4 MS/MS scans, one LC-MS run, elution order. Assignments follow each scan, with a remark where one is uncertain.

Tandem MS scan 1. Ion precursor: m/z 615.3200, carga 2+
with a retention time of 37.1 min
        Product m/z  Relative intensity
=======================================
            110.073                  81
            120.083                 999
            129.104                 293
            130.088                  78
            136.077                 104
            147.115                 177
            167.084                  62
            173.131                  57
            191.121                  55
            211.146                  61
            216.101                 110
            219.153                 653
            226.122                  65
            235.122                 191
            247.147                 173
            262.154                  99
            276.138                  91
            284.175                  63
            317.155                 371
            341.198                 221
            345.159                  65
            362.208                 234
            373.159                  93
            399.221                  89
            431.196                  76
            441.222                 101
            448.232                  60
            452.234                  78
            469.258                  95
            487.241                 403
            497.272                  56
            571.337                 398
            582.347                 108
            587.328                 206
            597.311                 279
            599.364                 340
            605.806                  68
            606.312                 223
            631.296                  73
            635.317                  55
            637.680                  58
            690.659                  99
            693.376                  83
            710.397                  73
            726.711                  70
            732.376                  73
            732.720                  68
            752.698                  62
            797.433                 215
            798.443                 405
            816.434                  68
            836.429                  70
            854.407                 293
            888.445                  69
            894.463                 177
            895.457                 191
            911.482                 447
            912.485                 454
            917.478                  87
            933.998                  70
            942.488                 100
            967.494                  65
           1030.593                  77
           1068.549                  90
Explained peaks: 147.115 = y1 +K | 284.175 = y2 +H | 341.198 = y3 +G | 469.258 = y4 +Q | 582.347 = y5 +I | 710.397 = y6 +Q | 797.433 = y7 +S | 399.221 = y7^2 | 911.482 = y8 +N | 129.104 = y1-H2O | 130.088 = y1-NH3 | 452.234 = y4-NH3 | 693.376 = y6-NH3 | 894.463 = y8-NH3 | 497.272 = y9-NH3^2 | 191.121 = a2 | 606.312 = parent-NH3^2 | 110.073 = imm. H | 120.083 = imm. F | 798.443 = y7 isotope | 912.485 = y8 isotope
Hits:
1. AFVNSQIQGHK via the M+1 peak - moderate, 75%
2. AFVN(deam)SQIQGHK - very low, 10%
The extra dalton could be deamidation or an isotope peak.

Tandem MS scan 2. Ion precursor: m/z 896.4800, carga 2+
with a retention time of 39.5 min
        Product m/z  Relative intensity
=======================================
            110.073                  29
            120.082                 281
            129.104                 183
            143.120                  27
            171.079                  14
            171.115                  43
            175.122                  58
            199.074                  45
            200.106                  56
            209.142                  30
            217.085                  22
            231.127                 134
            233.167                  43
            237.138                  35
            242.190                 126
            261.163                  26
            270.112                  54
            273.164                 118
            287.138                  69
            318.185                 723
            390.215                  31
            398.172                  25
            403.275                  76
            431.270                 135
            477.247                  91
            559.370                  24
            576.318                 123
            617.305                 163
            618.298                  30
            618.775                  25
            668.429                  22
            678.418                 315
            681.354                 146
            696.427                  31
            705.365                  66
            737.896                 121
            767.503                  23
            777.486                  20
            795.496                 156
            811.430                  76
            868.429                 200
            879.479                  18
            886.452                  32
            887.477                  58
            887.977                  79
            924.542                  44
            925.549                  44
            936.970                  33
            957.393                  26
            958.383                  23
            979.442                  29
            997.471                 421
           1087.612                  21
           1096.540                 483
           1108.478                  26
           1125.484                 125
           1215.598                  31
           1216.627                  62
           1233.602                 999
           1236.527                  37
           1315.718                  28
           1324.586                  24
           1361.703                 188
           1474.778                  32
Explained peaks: 175.122 = y1 +R | 390.215 = y3 +SQ | 477.247 = y4 +S | 576.318 = y5 +V | 705.365 = y6 +E | 868.429 = y7 +Y | 997.471 = y8 +E | 1096.540 = y9 +V | 1233.602 = y10 +H | 617.305 = y10^2 | 1361.703 = y11 +K | 681.354 = y11^2 | 1474.778 = y12 +L | 737.896 = y12^2 | 811.430 = y13^2 +F | 171.115 = b2 +GL | 318.185 = b3 +F | 431.270 = b4 +L | 559.370 = b5 +K | 696.427 = b6 +H | 795.496 = b7 +V | 924.542 = b8 +E | 1087.612 = b9 +Y | 1315.718 = b11 +EV | 1215.598 = y10-H2O | 678.418 = b6-H2O | 777.486 = b7-H2O | 143.120 = a2 | 403.275 = a4 | 668.429 = a6 | 767.503 = a7 | 887.477 = parent-H2O^2 | 887.977 = parent-NH3^2 | 209.142 = HV-CO internal | 233.167 = LF-CO internal | 237.138 = HV internal | 242.190 = LK internal | 261.163 = LF internal | 110.073 = imm. H | 120.082 = imm. F | 925.549 = b8 isotope
Hits:
1. GLFLKHVEYEVSSQR - very high, 99%
Molecular formula: C81H126N22O24 | Precursor error: +7.8 ppm | Matched intensity: 82%

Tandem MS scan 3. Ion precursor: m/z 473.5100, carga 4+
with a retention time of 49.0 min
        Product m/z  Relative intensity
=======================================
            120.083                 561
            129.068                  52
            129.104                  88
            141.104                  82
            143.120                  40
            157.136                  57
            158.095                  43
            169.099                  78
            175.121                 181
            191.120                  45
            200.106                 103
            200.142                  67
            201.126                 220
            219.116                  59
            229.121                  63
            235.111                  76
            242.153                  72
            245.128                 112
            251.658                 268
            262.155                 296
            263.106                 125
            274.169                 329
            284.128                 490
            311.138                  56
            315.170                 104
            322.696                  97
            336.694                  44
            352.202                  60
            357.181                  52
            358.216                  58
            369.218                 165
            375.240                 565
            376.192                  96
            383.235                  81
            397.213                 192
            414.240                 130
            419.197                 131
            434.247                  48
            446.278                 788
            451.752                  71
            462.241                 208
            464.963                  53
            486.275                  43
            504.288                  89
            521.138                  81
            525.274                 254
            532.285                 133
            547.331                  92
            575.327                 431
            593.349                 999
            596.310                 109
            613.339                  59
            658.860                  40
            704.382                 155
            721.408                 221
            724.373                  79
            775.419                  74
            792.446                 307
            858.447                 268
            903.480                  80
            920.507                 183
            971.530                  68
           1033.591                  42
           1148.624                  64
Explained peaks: 175.121 = y1 +R | 262.155 = y2 +S | 375.240 = y3 +I | 446.278 = y4 +A | 593.349 = y5 +F | 721.408 = y6 +Q | 792.446 = y7 +A | 920.507 = y8 +Q | 1033.591 = y9 +I | 1148.624 = y10 +D | 658.860 = y12^2 +PA | 200.142 = b2 +AK | 315.170 = b3 +D | 462.241 = b4 +F | 575.327 = b5 +L | 336.694 = b6^2 +P | 858.447 = b8 +AD | 971.530 = b9 +I | 486.275 = b9^2 | 158.095 = y1-NH3 | 245.128 = y2-NH3 | 358.216 = y3-NH3 | 704.382 = y6-NH3 | 352.202 = y6-H2O^2 | 775.419 = y7-NH3 | 903.480 = y8-NH3 | 451.752 = y8-H2O^2 | 434.247 = a4 | 547.331 = a5 | 141.104 = PA-CO internal | 169.099 = PA internal | 191.120 = FA-CO internal | 200.106 = QA internal | 201.126 = IS internal | 219.116 = FA internal | 229.121 = DI internal | 235.111 = DF-CO internal | 242.153 = IQ internal | 263.106 = DF internal | 284.128 = PAD internal | 357.181 = DIQ internal | 376.192 = DFL internal | 397.213 = LPAD internal | 504.288 = KDFL internal | 525.274 = PADIQ internal | 596.310 = PADIQA internal | 120.083 = imm. F
Hits:
1. AKDFLPADIQAQFAISR - very high, 99%
Molecular formula: C86H135N23O25 | Precursor error: +5.8 ppm | Matched intensity: 82%

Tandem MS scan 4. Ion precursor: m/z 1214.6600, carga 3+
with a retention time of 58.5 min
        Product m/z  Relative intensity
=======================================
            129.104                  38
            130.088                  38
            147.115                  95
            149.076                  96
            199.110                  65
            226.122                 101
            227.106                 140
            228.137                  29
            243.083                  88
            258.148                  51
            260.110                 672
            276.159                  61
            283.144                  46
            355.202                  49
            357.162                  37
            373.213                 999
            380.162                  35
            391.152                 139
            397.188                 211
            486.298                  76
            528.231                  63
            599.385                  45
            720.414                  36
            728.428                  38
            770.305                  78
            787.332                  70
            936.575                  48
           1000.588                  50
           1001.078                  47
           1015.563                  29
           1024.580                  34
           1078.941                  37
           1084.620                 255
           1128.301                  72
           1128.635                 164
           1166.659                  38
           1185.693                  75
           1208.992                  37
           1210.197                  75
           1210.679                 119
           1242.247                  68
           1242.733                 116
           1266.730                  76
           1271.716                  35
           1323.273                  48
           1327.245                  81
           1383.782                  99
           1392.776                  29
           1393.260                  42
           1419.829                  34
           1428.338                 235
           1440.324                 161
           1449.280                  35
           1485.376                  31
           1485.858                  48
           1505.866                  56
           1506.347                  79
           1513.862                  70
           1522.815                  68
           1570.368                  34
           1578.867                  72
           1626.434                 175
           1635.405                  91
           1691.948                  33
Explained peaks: 147.115 = y1 +K | 276.159 = y2 +E | 373.213 = y3 +P | 486.298 = y4 +I | 599.385 = y5 +L | 728.428 = y6 +E | 1166.659 = y20^2 | 1266.730 = y22^2 +LS | 1323.273 = y23^2 +L | 1428.338 = y25^2 +PL | 1513.862 = y27^2 +GN | 1626.434 = y29^2 +PQ | 1084.620 = y29^3 | 1691.948 = y30^2 +M | 1128.301 = y30^3 | 260.110 = b2 +MQ | 391.152 = b3 +M | 787.332 = b7 | 1635.405 = b29^2 | 129.104 = y1-H2O | 130.088 = y1-NH3 | 258.148 = y2-H2O | 355.202 = y3-H2O | 1419.829 = y25-NH3^2 | 243.083 = b2-NH3 | 770.305 = b7-NH3 | 1449.280 = b26-NH3^2 | 1208.992 = parent-NH3^3 | 199.110 = PE-CO internal | 226.122 = PQ internal | 227.106 = PE internal | 228.137 = VQ internal | 283.144 = PQG internal | 357.162 = QMP internal | 397.188 = PQGN internal | 1128.635 = y30^3 isotope
Hits:
1. MQMPQGNPLLLSHTLQELLARDTVQVELIPEK - high, 90%
Molecular formula: C160H269N43O49S2 | Precursor error: +7.2 ppm | Matched intensity: 72%

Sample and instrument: This sample is of Homo sapiens origin. Proteins were subjected to digestion with trypsin. The fragments were produced by HCD.